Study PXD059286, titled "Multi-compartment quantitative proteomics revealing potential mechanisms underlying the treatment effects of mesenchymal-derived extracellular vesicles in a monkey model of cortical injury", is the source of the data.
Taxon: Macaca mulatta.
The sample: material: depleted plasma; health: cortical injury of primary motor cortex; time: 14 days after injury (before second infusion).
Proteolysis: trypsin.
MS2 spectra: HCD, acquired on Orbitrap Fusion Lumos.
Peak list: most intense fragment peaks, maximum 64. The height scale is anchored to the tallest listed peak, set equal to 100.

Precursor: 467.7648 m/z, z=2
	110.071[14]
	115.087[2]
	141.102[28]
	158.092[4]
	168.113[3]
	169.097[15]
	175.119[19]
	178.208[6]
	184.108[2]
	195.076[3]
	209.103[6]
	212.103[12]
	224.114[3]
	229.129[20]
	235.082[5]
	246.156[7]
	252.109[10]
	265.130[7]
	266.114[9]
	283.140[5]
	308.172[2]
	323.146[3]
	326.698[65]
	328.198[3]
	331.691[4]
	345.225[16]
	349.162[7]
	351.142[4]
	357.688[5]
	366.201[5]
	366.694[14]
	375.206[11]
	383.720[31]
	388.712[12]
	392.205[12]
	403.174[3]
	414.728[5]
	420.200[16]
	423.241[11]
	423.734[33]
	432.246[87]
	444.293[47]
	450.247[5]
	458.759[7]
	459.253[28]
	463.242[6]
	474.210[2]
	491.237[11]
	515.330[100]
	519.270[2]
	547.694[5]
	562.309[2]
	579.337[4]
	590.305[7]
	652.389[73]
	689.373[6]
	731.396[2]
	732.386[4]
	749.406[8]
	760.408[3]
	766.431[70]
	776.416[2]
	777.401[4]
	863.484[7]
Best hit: APNHAVVAR - secure, 99%
Theoretical neutral mass: 933.5144 Da | Error: +0.6 ppm | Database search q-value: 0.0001 | Measured neutral mass: 933.515 Da | Stretches of unproven order: none
Interpreted peaks:
110.071: immonium H
141.102: a2
158.092: y1-NH3
169.097: b2
175.119: y1
184.108: internal-PN-CO
209.103: internal-HA
212.103: internal-PN
224.114: internal-NH-CO
229.129: y2-NH3
246.156: y2
252.109: internal-NH
265.130: b3-H2O
266.114: b3-NH3
283.140: b3
308.172: internal-HAV
323.146: internal-NHA
326.698: y6 2+
328.198: y3-NH3
345.225: y3
349.162: internal-PNH
375.206: y7-NH3 2+
383.720: y7 2+
392.205: a4
403.174: b4-NH3
420.200: b4
423.734: y8-NH3 2+
432.246: y8 2+
444.293: y4
458.759: parent-H2O 2+
459.253: parent-NH3 2+
463.242: a5
474.210: b5-NH3
491.237: b5
515.330: y5
519.270: internal-PNHAV
562.309: a6
590.305: b6
652.389: y6
689.373: b7
749.406: y7-NH3
760.408: b8
766.431: y7
863.484: y8